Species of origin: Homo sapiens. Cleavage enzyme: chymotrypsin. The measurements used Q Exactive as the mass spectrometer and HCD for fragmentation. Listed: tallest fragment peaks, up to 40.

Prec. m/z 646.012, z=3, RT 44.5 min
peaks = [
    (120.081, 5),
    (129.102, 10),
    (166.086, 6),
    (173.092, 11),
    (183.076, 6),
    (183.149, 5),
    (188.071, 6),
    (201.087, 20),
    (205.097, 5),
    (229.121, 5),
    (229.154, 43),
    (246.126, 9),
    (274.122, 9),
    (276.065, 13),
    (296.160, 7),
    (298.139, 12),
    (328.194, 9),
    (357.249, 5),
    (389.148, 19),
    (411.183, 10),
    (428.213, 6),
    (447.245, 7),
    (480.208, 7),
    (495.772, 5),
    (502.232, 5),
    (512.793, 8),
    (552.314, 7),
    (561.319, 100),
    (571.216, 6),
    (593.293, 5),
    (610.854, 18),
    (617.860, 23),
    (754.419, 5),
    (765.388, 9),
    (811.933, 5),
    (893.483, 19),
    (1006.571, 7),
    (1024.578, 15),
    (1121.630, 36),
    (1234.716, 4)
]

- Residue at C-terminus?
  L/I, leucine or isoleucine.

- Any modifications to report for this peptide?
  Yes, the peptide carries carbamidomethylation on C5.

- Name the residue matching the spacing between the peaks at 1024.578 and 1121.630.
  The gap equals 97.052 and corresponds to proline (P), which has a residue mass of 97.053.

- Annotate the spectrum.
  - 229.154: y(2) +PL
- 357.249: y(3) +K
- 1024.578: y(9)
- 512.793: y(9)++
- 1121.630: y(10) +P
- 561.319: y(10)++
- 1234.716: y(11) +L
- 617.860: y(11)++
- 754.419: y(13)++ +C[Carbamidomethyl]I
- 811.933: y(14)++ +D
- 201.087: b(2) +EA
- 1006.571: y(9)-H2O
- 552.314: y(10)-H2O++
- 183.076: b(2)-H2O
- 296.160: b(3)-H2O
- 411.183: b(4)-H2O
- 571.216: b(5)-H2O
- 173.092: a(2)
- 246.126: internal C[Carbamidomethyl]I-CO
- 274.122: internal C[Carbamidomethyl]I
- 276.065: internal DC[Carbamidomethyl]
- 389.148: internal LDC[Carbamidomethyl]
- 502.232: internal LDC[Carbamidomethyl]I

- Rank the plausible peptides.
  EALDC[Carbamidomethyl]ILPPTRPTDKPL
Estimated probability: 99%